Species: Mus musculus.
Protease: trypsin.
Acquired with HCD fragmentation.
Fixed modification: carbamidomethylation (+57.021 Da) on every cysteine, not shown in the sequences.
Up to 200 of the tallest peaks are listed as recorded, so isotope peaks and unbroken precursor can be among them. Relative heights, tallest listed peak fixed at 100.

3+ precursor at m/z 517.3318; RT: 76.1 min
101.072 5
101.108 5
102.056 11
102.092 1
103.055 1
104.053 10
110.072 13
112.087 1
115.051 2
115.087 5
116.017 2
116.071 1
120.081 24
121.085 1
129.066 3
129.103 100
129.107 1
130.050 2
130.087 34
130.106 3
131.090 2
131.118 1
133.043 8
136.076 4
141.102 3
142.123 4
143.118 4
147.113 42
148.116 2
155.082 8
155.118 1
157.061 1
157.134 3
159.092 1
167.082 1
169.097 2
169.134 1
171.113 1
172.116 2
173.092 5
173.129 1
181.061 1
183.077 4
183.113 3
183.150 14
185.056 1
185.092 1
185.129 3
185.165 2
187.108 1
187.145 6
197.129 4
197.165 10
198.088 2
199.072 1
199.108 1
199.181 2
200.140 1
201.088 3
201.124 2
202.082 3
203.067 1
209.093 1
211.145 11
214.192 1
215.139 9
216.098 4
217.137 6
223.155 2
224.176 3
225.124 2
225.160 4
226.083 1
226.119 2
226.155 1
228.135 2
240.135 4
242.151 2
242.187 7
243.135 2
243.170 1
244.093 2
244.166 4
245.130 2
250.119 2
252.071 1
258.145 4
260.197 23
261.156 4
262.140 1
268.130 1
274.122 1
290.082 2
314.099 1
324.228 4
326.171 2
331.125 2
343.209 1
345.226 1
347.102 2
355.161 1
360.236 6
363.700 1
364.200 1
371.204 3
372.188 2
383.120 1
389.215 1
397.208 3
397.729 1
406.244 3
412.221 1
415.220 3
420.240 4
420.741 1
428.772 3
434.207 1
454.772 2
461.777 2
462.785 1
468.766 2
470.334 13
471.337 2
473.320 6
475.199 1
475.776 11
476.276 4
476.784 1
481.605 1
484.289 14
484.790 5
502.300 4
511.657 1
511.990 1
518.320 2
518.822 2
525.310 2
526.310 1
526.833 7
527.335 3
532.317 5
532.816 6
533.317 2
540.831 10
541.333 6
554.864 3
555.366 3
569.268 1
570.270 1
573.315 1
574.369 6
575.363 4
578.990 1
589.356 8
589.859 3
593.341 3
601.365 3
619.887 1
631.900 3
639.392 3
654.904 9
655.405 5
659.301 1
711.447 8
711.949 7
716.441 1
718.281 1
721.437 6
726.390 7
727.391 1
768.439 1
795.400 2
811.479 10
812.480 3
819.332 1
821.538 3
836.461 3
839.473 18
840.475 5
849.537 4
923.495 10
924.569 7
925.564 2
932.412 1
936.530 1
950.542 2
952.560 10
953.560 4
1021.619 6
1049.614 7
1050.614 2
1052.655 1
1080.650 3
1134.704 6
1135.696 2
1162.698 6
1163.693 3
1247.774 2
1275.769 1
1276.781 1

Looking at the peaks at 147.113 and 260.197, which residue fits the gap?
The peaks are 113.084 apart, matching leucine or isoleucine (L/I) with residue mass 113.084.

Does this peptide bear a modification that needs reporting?
No reportable modification.

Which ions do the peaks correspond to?
147.113 -> y1 +K, 260.197 -> y2 +L, 187.145 -> y3 2+ +I, 470.334 -> y4 +P, 554.864 -> y9 2+, 654.904 -> y11 2+ +AE, 242.187 -> b2 +KL, 711.447 -> b6, 484.289 -> b8 2+ +QQ, 1080.650 -> b9 +I, 540.831 -> b9 2+, 589.356 -> b10 2+ +P, 129.103 -> y1-H2O, 130.087 -> y1-NH3, 243.170 -> y2-NH3, 224.176 -> b2-H2O, 225.160 -> b2-NH3, 950.542 -> b8-NH3, 475.776 -> b8-NH3 2+, 532.317 -> b9-NH3 2+, 101.108 -> a1, 214.192 -> a2, 1052.655 -> a9, 511.657 -> p-NH3 3+, 324.228 -> int. IPI, 526.310 -> int. IRQQ, 101.072 -> imm. Q, 102.056 -> imm. E, 112.087 -> imm. R-NH3, 131.090 -> y1-NH3 13C, 148.116 -> y1 13C, 471.337 -> y4 13C, 476.276 -> b8-NH3 2+ 13C, 484.790 -> b8 2+ 13C, 511.990 -> p-NH3 3+ 13C, 532.816 -> b9-NH3 2+ 13C, 533.317 -> b9-NH3 2+ 13C2, 541.333 -> b9 2+ 13C, 555.366 -> y9 2+ 13C, 589.859 -> b10 2+ 13C, 655.405 -> y11 2+ 13C

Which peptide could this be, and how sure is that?
KLAEIRQQIPILK
Probability correct: 99%

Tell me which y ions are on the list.
y1, y2, y3, y4, y9 and y11.